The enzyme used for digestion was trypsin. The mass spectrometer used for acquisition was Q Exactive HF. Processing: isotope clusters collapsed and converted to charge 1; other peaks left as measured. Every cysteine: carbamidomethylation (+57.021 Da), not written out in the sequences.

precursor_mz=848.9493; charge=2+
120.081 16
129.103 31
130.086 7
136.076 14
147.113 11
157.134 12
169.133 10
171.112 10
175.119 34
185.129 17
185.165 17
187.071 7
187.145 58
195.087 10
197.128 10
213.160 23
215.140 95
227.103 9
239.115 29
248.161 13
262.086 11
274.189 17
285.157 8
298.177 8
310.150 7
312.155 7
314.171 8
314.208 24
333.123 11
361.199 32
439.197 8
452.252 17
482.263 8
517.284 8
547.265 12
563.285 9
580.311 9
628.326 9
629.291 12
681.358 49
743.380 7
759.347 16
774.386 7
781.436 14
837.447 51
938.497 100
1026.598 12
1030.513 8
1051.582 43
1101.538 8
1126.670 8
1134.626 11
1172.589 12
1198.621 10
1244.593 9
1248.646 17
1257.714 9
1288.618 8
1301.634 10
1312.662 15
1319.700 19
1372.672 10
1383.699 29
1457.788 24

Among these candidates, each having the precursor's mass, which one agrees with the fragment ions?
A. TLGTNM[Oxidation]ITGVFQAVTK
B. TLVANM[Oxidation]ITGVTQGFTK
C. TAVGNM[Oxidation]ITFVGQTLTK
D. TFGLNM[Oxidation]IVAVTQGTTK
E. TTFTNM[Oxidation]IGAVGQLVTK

TLVANM[Oxidation]ITGVTQGFTK, listed as B. Matching the b and y ions to the spectrum gives 3 for A, 13 for B, 2 for C, 2 for D and 2 for E.

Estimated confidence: 99%
Assignments:
120.081,F immonium
129.103,y1-H2O
130.086,y1-NH3
147.113,y1
171.112,internal VA
185.165,internal LV-CO
187.145,a2
197.128,b2-H2O
213.160,internal LV
215.140,b2
248.161,y2
262.086,internal NM[Oxidation]
285.157,internal VAN
314.208,b3
333.123,internal ANM[Oxidation]
452.252,y4
482.263,b5-NH3
517.284,y10-H2O²⁺
563.285,y5-NH3
580.311,y5
681.358,y6
837.447,y8
938.497,y9
1051.582,y10
1134.626,y11-CH4SO
1198.621,y11
1312.662,y12
1319.700,y13-CH4SO
1383.699,y13